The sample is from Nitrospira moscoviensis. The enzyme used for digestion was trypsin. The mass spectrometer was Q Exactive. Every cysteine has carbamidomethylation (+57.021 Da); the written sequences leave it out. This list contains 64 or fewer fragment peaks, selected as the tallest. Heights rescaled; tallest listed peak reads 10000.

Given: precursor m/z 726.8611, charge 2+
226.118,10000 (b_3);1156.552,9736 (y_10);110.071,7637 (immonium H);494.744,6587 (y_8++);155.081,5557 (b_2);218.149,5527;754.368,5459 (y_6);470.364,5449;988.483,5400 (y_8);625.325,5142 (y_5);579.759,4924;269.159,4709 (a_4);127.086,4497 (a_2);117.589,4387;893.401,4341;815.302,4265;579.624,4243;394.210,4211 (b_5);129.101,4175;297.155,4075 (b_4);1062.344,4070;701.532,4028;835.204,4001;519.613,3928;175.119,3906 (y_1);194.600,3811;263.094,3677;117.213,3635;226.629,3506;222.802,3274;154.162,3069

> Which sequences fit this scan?
GPAAPAPHETVYSR
Probability: 0.99

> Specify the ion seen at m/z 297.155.
m/z 297.155 represents b_4, namely the first 4 residues (GPAA), charge 1+.

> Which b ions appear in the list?
b2, b3, b4 and b5.

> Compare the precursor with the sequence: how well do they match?
With a calculated m/z of 726.8651, the error comes to -5.6 ppm.

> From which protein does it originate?
Cytochrome ubiquinol oxidase subunit I (NITMOv2_3650, A0A0K2GHF2), residues 42 to 55.